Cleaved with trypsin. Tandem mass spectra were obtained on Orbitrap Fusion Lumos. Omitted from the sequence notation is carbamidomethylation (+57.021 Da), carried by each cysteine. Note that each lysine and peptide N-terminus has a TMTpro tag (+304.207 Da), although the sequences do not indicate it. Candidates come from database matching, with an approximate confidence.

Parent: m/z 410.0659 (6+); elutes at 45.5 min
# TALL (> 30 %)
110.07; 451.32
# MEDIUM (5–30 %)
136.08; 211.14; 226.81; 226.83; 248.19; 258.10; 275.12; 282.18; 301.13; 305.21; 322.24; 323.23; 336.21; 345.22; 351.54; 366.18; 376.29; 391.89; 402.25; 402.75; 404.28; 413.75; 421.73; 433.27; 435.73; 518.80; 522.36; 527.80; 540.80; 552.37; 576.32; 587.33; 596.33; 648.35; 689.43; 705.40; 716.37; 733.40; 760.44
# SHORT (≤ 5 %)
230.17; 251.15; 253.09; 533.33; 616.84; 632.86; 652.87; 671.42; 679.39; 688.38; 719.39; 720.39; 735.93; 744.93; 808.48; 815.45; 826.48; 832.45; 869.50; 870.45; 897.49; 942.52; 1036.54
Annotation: {"451.32": "y(1) +K", "552.37": "y(2) +T", "689.43": "y(3) +H", "345.22": "y(3)++", "826.48": "y(4) +H", "413.75": "y(4)++", "527.80": "y(6)++ +LD", "652.87": "y(8)++ +IH", "744.93": "y(10)++ +LA", "433.27": "b(1) +Q", "596.33": "b(2) +Y", "733.40": "b(3) +H", "870.45": "b(4) +H", "435.73": "b(4)++", "540.80": "b(6)++ +PL", "576.32": "b(7)++ +A", "632.86": "b(8)++ +I", "815.45": "b(11)++ +HLD", "671.42": "y(3)-H2O", "336.21": "y(3)-H2O++", "808.48": "y(4)-H2O", "518.80": "y(6)-H2O++", "587.33": "y(7)-H2O++", "679.39": "y(9)-H2O++", "735.93": "y(10)-H2O++", "716.37": "b(3)-NH3", "705.40": "a(3)", "211.14": "int. PL", "251.15": "int. IH", "253.09": "int. DH", "275.12": "int. HH", "282.18": "int. PLA", "301.13": "int. YH", "366.18": "int. HLD", "110.07": "Imm-H", "136.08": "Imm-Y", "305.21": "whole tag"}
Likeliest peptide: QYHHPLAIHLDHHTK
P(correct): 99%
Modified residues: only the fixed ones
Chemical formula: C100[13C]14H173N29[15N]4O27
Monoisotopic mass: 2454.3530 Da
Precursor error: -0.5 ppm
Explained intensity: 71%
Cleavages seen: 13 of 14
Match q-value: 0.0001
Precursor neutral mass: 2454.352 Da